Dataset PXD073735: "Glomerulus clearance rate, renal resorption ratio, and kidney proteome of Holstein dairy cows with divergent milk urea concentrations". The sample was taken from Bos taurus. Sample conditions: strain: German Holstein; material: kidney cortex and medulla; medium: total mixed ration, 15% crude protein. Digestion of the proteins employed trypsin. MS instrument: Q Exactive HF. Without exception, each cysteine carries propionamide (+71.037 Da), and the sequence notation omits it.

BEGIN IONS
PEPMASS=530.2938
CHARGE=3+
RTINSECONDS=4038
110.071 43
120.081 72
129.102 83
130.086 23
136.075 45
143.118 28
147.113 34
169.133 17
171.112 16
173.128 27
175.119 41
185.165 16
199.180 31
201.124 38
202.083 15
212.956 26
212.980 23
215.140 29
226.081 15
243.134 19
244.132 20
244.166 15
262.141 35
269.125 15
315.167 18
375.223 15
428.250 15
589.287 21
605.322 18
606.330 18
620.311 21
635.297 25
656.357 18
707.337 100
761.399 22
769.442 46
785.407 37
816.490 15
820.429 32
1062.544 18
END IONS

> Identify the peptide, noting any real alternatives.
VADKIQ(+0.98)LISNMLDK 98%

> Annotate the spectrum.
y1-H2O (129.102), y1-NH3 (130.086), a2 (143.118), y1 (147.113), b2 (171.112), y2-H2O (244.132), y2 (262.141), ADK internal (315.167), y3 (375.223), ADKI internal (428.250), y5 (620.311), b6 (656.357), y6 (707.337), b7 (769.442), y7 (820.429), y9 (1062.544)